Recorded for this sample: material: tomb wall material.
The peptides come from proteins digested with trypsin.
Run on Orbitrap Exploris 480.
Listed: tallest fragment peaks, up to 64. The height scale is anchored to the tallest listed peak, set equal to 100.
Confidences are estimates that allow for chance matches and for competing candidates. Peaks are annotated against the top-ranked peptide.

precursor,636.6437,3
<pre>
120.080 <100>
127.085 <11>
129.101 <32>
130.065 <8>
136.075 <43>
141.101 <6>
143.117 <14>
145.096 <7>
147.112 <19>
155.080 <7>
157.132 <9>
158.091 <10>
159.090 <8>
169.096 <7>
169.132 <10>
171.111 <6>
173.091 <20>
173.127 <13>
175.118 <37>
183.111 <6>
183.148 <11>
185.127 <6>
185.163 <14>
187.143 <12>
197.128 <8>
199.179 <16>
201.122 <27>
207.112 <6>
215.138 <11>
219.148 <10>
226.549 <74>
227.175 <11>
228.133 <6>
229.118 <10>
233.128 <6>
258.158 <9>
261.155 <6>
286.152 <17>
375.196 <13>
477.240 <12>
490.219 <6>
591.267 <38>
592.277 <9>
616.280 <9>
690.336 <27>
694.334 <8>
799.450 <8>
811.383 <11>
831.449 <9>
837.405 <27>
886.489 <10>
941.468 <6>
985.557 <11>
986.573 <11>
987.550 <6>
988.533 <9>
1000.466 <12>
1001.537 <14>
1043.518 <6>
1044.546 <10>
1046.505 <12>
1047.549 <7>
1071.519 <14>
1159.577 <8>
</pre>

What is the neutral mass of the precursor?
Using (m/z − 1.00728) × 3, the mass is 1906.909 Da.

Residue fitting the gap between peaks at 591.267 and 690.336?
For a gap of 99.069, the match is valine (V), with residue mass 99.068.

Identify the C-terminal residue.
Arginine [R].

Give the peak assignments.
y1 +R: 175.118
y3 +AE: 375.196
y4 +D: 490.219
y5 +T: 591.267
y6 +V: 690.336
y7 +F: 837.405
y8 +Y: 1000.466
y1-NH3: 158.091
y2-H2O: 286.152
imm(F): 120.080
imm(Y): 136.075

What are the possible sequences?
FDKGYISPYFVTDAER (confident, 99%)

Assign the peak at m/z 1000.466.
The peak at m/z 1000.466 is assigned to y8, which represents the last 8 residues (YFVTDAER), charge 1+.

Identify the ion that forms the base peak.
It is imm(F) at m/z 120.080: the immonium ion of phenylalanine.